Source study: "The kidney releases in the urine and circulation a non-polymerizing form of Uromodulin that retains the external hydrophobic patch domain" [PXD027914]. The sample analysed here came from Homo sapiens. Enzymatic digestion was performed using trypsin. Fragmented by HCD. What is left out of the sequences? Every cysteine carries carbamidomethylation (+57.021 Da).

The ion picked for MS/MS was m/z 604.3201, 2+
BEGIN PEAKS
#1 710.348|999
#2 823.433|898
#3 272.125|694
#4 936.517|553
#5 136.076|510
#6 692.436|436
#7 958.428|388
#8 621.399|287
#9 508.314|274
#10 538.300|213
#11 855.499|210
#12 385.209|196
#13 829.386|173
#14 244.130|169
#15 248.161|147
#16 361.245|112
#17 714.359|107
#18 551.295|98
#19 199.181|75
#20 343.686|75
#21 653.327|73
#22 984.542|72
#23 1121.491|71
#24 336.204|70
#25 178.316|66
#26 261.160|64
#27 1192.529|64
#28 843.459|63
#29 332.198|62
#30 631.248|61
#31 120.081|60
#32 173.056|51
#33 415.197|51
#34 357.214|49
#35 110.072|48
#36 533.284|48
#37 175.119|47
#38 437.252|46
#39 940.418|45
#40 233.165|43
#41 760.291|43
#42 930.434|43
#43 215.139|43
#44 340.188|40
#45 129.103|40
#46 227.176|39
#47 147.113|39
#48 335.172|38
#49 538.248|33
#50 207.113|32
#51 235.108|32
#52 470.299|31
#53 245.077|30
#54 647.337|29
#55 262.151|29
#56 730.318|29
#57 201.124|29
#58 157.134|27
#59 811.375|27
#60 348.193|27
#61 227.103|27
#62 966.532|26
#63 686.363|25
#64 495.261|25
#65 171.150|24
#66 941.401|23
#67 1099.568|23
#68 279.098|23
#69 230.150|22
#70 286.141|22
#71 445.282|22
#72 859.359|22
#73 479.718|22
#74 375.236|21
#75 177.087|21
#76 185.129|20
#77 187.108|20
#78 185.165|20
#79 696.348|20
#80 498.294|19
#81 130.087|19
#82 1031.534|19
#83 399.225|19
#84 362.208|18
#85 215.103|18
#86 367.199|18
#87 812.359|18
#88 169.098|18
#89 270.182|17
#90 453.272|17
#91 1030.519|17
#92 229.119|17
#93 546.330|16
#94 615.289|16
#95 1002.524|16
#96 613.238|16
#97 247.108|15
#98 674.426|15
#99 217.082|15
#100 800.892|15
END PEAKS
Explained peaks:
- 175.119: y(1) +R
- 262.151: y(2) +S
- 375.236: y(3) +L
- 538.300: y(4) +Y
- 653.327: y(5) +D
- 710.348: y(6) +G
- 823.433: y(7) +L
- 936.517: y(8) +I
- 173.056: b(2) +DG
- 272.125: b(3) +V
- 385.209: b(4) +I
- 498.294: b(5) +L
- 367.199: b(4)-H2O
- 244.130: a(3)
- 357.214: a(4)
- 470.299: a(5)
- 199.181: internal IL-CO
- 201.124: internal LS
- 227.176: internal IL
- 270.182: internal GVI
- 279.098: internal DY
- 286.141: internal LGD
- 399.225: internal ILGD
- 136.076: Y immonium
Sequences that fit: {"DGVILGDYLSR": "secure"}
Elemental formula: C53H86N14O18
Calculated mass: 1206.6245 Da
Mass error: +1.0 ppm
Bond coverage: 9 of 10
Observed mass: 1206.626 Da
Order not shown by the fragments: D1-G2